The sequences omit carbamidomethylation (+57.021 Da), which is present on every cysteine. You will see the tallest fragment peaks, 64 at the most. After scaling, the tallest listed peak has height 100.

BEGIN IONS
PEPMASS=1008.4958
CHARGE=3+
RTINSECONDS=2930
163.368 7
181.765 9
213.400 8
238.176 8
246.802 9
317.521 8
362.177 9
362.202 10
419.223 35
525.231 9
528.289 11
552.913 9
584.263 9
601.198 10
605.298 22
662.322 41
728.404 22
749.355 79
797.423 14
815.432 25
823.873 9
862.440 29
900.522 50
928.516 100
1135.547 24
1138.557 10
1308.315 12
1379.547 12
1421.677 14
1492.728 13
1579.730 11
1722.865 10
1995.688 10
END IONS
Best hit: NSRVASISLPTSCASAGTQCLISGWGNTK (confident, 99%)
Chemical formula: C125H207N39O44S2 | Theoretical neutral mass: 3022.4601 Da | Precursor error: +1.8 ppm | Share of listed intensity explained: 74% | Bond coverage: 13 of 28 | Source protein: Serine protease 1 (PRSS1, P00760) | Order not fixed by the main ion series: N1-A5, S6-I7, P10-S15, G17-Q19, C20-L21, N27-K29
Peaks accounted for: 362.202 y3, 419.223 y4, 528.289 b5, 605.298 y5, 662.322 y6, 728.404 b7, 749.355 y7, 797.423 b8-H2O, 815.432 b8, 862.440 y8, 900.522 a9, 928.516 b9, 1135.547 y10, 1421.677 y13, 1492.728 y14

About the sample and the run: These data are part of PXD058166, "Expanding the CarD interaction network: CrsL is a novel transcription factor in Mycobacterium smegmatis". The sample was prepared from Mycolicibacterium smegmatis. Experimental condition: material: cells; genotype: ApeB-FLAG; treatment: anhydrotetracycline induction; dose: 10 ng/mL anhydrotetracycline; time: stationary phase (24 h); medium: Middlebrook 7H9 with 0.2% glycerol and 0.05% Tween 80; extract: anti-FLAG immunoprecipitation eluate. enzyme=trypsin. Instrument: Orbitrap Fusion Lumos, HCD.